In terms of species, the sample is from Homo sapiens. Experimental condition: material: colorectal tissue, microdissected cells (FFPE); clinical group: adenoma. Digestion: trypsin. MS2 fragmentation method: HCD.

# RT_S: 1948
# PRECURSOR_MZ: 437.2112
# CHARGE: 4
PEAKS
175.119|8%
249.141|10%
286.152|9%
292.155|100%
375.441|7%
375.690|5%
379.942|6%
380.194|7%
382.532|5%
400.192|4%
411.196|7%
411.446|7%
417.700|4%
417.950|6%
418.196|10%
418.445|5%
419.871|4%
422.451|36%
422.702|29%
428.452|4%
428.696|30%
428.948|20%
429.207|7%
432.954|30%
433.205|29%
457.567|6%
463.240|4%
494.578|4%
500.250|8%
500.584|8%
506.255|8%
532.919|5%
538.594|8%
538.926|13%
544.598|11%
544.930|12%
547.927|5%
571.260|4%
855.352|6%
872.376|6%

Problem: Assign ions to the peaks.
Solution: 175.119 y1 | 433.205 y3 | 249.141 y5 3+ | 292.155 y6 3+ | 382.532 y8 3+ | 463.240 y10 3+ | 506.255 y11 3+ | 379.942 y11 4+ | 544.598 y12 3+ | 872.376 b7 | 286.152 y2-H2O | 855.352 b7-NH3 | 432.954 precursor-NH3 4+ | 380.194 y11 4+ isotope | 544.930 y12 3+ isotope

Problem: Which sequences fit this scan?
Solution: NDELERDERREER (confidence 98%)